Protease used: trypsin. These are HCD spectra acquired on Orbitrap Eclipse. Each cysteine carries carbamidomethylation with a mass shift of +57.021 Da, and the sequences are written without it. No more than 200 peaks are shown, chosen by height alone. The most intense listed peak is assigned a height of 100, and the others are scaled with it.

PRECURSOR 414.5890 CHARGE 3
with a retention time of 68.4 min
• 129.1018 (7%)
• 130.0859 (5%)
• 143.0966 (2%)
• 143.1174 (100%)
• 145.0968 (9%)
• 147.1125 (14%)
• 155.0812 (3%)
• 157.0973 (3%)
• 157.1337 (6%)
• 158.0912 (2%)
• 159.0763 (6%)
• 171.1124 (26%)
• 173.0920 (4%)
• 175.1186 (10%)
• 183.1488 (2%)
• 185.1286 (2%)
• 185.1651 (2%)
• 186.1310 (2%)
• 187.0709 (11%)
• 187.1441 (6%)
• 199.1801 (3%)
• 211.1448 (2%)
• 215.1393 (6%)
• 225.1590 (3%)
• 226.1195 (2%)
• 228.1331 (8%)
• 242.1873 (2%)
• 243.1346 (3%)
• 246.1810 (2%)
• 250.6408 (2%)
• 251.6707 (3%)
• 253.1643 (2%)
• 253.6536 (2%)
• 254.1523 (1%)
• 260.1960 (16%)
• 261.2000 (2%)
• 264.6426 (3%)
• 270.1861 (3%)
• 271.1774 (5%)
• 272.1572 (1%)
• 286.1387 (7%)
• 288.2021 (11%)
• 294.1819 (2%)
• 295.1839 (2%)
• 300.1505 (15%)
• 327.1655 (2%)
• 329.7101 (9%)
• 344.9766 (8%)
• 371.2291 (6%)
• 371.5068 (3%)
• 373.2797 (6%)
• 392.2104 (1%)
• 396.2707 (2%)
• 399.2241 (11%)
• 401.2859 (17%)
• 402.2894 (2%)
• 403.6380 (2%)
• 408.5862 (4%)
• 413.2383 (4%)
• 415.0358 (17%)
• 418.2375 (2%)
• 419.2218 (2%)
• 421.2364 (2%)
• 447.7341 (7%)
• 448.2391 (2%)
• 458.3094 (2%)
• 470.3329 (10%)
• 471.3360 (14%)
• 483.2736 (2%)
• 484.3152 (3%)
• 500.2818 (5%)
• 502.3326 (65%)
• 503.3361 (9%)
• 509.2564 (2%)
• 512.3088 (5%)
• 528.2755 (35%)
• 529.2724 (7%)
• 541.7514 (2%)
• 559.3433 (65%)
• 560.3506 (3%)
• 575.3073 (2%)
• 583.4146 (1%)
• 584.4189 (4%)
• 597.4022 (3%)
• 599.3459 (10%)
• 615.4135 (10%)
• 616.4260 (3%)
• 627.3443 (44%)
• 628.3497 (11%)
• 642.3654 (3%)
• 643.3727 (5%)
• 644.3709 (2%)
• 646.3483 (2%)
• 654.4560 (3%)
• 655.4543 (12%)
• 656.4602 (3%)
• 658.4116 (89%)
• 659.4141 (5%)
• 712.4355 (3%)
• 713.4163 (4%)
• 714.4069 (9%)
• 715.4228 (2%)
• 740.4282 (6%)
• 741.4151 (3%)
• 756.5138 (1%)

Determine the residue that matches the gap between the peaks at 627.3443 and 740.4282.
That is a gap of 113.0839, so it matches leucine or isoleucine (L/I) (residue mass 113.0841).

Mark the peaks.
175.1186 -> y1 +R, 288.2021 -> y2 +I, 401.2859 -> y3 +L, 502.3326 -> y4 +T, 251.6707 -> y4(2+), 615.4135 -> y5 +I, 528.2755 -> b4, 264.6426 -> b4(2+), 627.3443 -> b5 +V, 740.4282 -> b6 +I, 158.0912 -> y1-17, 271.1774 -> y2-17, 597.4022 -> y5-18, 253.1643 -> b2-17, 500.2818 -> a4, 599.3459 -> a5, 712.4355 -> a6, 408.5862 -> parent-18(3+), 402.2894 -> y3+i, 503.3361 -> y4+i, 628.3497 -> b5+i

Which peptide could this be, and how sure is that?
LREEVITLIR, confident, 99%
Likely co-fragmented peptide: ATALPLLK, charge 2, m/z 413.77; its peaks: 147.1125 -> y1, 173.0920 -> b2, 260.1960 -> y2, 373.2797 -> y3, 470.3329 -> y4, 583.4146 -> y5, 654.4560 -> y6